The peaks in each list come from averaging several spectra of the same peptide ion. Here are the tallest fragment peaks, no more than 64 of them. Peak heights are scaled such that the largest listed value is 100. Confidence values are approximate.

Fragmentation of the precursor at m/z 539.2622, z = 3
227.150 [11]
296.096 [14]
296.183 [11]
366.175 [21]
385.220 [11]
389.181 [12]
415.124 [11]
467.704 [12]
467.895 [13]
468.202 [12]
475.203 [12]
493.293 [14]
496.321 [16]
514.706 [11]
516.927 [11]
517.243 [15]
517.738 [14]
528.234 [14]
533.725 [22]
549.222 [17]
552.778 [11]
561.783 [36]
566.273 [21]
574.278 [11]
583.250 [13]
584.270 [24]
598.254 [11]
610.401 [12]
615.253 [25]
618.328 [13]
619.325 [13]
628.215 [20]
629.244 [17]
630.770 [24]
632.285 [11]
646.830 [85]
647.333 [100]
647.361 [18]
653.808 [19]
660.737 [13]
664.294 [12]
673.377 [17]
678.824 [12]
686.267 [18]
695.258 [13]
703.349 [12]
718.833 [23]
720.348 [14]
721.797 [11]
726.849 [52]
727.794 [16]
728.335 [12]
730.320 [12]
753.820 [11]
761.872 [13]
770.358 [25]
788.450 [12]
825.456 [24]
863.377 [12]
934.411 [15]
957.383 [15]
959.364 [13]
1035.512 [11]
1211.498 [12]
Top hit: YC[+57.0215]GIC[+57.0215]HTDLHVIK (high, 99%)
Modifications: carbamidomethylation on C2 and carbamidomethylation on C5 | Molecular formula: C70H110N20O20S2 | Monoisotopic mass: 1614.7647 Da | Explained intensity: 35% | Bonds covered: 7 of 12 | Residues the ladder does not order: C5-H6, T7-L9, V11-K13
Peak annotations:
y11++ 13C	647.333
y11++	646.830
y12++	726.849
y9++	561.783
y7+	825.456
internal-DLH	366.175
b10++	629.244
y4+	496.321
a2+	296.096
y10++	618.328
internal-GIC[+57.0215]H	468.202
y9-H2O++	552.778

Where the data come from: The sample under study is from Zea mays. Fragmentation was carried out by CID.